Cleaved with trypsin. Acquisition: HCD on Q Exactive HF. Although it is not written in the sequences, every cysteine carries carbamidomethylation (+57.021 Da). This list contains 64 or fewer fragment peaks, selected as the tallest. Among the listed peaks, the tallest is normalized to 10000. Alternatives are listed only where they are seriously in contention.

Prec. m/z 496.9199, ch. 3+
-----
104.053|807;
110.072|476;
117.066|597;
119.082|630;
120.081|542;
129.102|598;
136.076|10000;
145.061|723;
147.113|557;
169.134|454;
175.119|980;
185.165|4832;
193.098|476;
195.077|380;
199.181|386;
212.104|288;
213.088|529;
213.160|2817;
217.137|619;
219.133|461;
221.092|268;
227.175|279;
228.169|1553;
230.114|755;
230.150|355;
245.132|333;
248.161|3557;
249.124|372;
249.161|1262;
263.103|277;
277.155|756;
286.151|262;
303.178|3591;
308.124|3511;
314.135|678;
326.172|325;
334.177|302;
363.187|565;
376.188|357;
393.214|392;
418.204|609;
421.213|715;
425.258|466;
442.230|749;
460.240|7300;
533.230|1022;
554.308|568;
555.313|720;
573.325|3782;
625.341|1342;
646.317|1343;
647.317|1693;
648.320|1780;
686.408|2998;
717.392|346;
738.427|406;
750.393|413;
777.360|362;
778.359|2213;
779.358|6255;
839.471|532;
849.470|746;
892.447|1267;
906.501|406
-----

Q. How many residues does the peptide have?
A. Peptide length = 12 residues.

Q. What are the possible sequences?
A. TQYEQTLAELHR
Reliability: very high, 99%
Other possibilities: none in contention

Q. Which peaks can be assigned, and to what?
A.
110.072  H immonium
136.076  Y immonium
175.119  y1+
212.104  b2-H2O+
213.088  b2-NH3+
230.114  b2+
425.258  y3+
554.308  y4+
625.341  y5+
738.427  y6+
839.471  y7+